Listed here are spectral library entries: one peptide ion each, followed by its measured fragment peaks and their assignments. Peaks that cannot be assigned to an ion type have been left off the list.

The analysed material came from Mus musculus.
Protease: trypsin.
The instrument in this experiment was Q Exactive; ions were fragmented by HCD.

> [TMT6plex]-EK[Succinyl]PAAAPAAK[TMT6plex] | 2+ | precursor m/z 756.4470
pic 141.102 / 4 "internal-PA-CO", pic 169.097 / 9 "internal-PA", pic 230.170 / 91 "cleaved tag", pic 240.135 / 14 "internal-PAA", pic 311.172 / 8 "internal-PAAA", pic 331.218 / 27 "a1"
pic 359.213 / 62 "b1", pic 376.276 / 37 "y1", pic 397.208 / 4 "internal-K[Succinyl]PA", pic 408.225 / 1 "internal-PAAAP", pic 447.313 / 29 "y2", pic 468.245 / 1 "internal-K[Succinyl]PAA"
pic 518.351 / 6 "y3", pic 559.330 / 21 "a2", pic 569.313 / 1 "b2-H2O", pic 587.324 / 47 "b2", pic 615.403 / 100 "y4", pic 684.374 / 5 "b3"
pic 686.440 / 22 "y5", pic 826.452 / 16 "b5", pic 828.517 / 4 "y7", pic 897.488 / 14 "b6", pic 925.567 / 34 "y8", pic 1153.673 / 1 "y9"
pic 1154.676 / 1 "y9 13C"
Confidence in the match: strong